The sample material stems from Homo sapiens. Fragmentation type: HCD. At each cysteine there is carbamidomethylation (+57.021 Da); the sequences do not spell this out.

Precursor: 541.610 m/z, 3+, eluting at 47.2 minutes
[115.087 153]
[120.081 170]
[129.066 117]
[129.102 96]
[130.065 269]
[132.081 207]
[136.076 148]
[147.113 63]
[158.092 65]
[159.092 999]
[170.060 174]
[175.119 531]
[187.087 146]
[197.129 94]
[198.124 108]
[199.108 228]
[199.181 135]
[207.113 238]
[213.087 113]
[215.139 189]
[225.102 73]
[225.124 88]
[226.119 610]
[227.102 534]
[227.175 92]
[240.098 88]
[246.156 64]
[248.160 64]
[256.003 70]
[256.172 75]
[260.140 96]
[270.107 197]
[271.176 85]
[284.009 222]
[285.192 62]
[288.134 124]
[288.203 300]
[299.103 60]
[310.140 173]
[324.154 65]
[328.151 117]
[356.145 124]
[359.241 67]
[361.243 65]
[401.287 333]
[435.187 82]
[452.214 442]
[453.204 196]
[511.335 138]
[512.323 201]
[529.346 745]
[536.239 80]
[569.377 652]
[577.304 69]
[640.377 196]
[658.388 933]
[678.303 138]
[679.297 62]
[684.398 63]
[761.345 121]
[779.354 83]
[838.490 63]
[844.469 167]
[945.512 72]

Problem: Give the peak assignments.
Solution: y1 +R at 175.119 | y2 +L at 288.203 | y3 +I at 401.287 | y4 +Q at 529.346 | y5 +E at 658.388 | y6 +W at 844.469 | y7 +T at 945.512 | b2 +PQ at 226.119 | b4 +PE at 452.214 | b6 +PE at 678.303 | b7 +T at 779.354 | y1-NH3 at 158.092 | y2-NH3 at 271.176 | y4-H2O at 511.335 | y4-NH3 at 512.323 | y5-H2O at 640.377 | y9-H2O 2+ at 577.304 | b4-NH3 at 435.187 | b7-H2O at 761.345 | a2 at 198.124 | internal-PE-CO at 199.108 | internal-IL-CO at 199.181 | internal-PE at 227.102 | internal-IL at 227.175 | internal-TW-CO at 260.140 | internal-TW at 288.134 | internal-PET-H2O at 310.140 | internal-PEP at 324.154 | internal-PET at 328.151 | internal-EPE at 356.145 | imm. W at 159.092

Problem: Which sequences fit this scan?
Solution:
1. PQPEPETWEQILR 99%

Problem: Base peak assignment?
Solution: The identity of the m/z 159.092 peak is imm. W: the immonium ion of tryptophan.

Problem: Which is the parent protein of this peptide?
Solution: Interleukin-4 receptor subunit alpha (IL4R, P24394), residues 543 to 555.

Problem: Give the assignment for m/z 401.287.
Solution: Identity of m/z 401.287: y3 - the last 3 residues (ILR), charge 1+.

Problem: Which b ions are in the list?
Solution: b2, b4, b6 and b7.